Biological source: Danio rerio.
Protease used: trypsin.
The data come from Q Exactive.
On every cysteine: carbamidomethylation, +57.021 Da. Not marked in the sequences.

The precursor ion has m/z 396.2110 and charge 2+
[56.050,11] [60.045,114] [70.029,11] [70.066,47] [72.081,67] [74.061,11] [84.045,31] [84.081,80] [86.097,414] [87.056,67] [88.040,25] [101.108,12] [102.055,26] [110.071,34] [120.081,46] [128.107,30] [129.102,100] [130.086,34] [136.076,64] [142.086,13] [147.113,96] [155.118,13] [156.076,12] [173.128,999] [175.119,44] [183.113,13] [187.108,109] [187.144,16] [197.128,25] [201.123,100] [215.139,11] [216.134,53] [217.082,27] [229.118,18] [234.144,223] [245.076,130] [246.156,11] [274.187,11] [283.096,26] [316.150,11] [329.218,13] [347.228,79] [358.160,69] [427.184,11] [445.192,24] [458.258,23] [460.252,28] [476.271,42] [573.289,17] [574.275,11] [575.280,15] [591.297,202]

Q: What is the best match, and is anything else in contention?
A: SLDELSK 99%

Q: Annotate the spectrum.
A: 147.113 [y1+], 234.144 [y2+], 347.228 [y3+], 476.271 [y4+], 591.297 [y5+], 201.123 [b2+], 316.150 [b3+], 445.192 [b4+], 129.102 [y1-H2O+], 130.086 [y1-NH3+], 216.134 [y2-H2O+], 329.218 [y3-H2O+], 458.258 [y4-H2O+], 573.289 [y5-H2O+], 574.275 [y5-NH3+], 183.113 [b2-H2O+], 427.184 [b4-H2O+], 60.045 [a1+], 173.128 [a2+], 217.082 [internal DE-CO], 229.118 [internal LD], 245.076 [internal DE], 358.160 [internal LDE], 84.045 [imm. E-H2O], 84.081 [imm. K-NH3], 86.097 [imm. L/I], 88.040 [imm. D], 101.108 [imm. K], 102.055 [imm. E]